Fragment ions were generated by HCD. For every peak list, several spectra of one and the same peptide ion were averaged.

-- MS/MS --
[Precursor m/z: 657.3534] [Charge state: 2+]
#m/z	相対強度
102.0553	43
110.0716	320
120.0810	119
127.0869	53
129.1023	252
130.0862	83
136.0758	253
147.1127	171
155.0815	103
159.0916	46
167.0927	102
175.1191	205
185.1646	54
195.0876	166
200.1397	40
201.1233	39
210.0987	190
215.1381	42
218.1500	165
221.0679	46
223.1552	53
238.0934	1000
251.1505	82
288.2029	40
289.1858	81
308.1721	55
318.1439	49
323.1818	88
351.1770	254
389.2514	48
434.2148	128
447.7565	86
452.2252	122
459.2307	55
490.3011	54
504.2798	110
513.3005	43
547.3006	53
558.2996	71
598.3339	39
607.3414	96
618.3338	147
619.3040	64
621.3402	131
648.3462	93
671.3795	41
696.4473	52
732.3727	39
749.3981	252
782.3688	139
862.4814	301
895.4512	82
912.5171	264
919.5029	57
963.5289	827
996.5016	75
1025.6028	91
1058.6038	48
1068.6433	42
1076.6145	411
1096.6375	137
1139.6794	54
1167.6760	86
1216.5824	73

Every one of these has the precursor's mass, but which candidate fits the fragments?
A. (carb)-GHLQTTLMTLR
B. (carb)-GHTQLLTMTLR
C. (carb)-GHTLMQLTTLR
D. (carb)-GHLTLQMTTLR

D

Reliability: 99%
Identified fragments: 110.0716 (immonium H), 175.1191 (y1+), 210.0987 (a2+), 215.1381 (int LT), 223.1552 (int HL-CO), 238.0934 (b2+), 251.1505 (int HL), 288.2029 (y2+), 323.1818 (a3+), 351.1770 (b3+), 389.2514 (y3+), 434.2148 (b4-H2O+), 452.2252 (b4+), 490.3011 (y4+), 547.3006 (b5-H2O+), 598.3339 (y10-H2O++), 607.3414 (y10++), 621.3402 (y5+), 648.3462 (prec-H2O++), 732.3727 (y6-NH3+), 749.3981 (y6+), 862.4814 (y7+), 963.5289 (y8+), 1058.6038 (y9-H2O+), 1076.6145 (y9+)